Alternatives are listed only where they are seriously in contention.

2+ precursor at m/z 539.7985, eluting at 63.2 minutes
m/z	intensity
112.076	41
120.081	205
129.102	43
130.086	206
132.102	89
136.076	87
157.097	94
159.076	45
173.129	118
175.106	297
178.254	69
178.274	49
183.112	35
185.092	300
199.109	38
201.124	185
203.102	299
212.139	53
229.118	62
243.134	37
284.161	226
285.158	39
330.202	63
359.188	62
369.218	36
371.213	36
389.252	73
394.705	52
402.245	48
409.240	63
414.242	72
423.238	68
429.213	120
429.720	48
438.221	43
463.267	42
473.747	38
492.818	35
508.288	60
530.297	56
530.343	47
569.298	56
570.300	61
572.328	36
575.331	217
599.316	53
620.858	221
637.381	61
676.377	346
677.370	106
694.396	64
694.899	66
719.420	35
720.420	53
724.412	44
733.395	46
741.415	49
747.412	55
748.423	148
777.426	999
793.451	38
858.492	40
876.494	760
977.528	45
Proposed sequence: TTVTTWTIR
Reliability: near certain, 99%
Modified residues: none
Theoretical neutral mass: 1077.5819 Da
Precursor error: +0.5 ppm
Explained intensity: 54%
Cleavages seen: 5 of 8
Species: Homo sapiens
Observed mass: 1077.582 Da
Assignments:
112.076	41	unknown
120.081	205	unknown
129.102	43	unknown
130.086	206	unknown
132.102	89	unknown
136.076	87	unknown
157.097	94	unknown
159.076	45	unknown
173.129	118	int TV-CO
175.106	297	a2
178.254	69	unknown
178.274	49	unknown
183.112	35	int TV-H2O
185.092	300	b2-H2O
199.109	38	unknown
201.124	185	int TV
203.102	299	b2
212.139	53	unknown
229.118	62	unknown
243.134	37	unknown
284.161	226	b3-H2O
285.158	39	unknown
330.202	63	unknown
359.188	62	unknown
369.218	36	unknown
371.213	36	unknown
389.252	73	y3
394.705	52	unknown
402.245	48	unknown
409.240	63	unknown
414.242	72	unknown
423.238	68	unknown
429.213	120	unknown
429.720	48	unknown
438.221	43	unknown
463.267	42	unknown
473.747	38	unknown
492.818	35	unknown
508.288	60	unknown
530.297	56	unknown
530.343	47	unknown
569.298	56	unknown
570.300	61	unknown
572.328	36	unknown
575.331	217	y4
599.316	53	unknown
620.858	221	unknown
637.381	61	unknown
676.377	346	y5
677.370	106	unknown
694.396	64	unknown
694.899	66	unknown
719.420	35	unknown
720.420	53	unknown
724.412	44	unknown
733.395	46	unknown
741.415	49	unknown
747.412	55	unknown
748.423	148	unknown
777.426	999	y6
793.451	38	unknown
858.492	40	y7-H2O
876.494	760	y7
977.528	45	unknown

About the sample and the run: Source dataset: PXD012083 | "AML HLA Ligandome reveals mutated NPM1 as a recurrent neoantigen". Sample origin: Homo sapiens. Conditions of this sample: clinical group: acute myeloid leukemia; extract: HLA-bound peptides (immunoprecipitation). Sample preparation did not include digestion with a protease. Frag. method: HCD.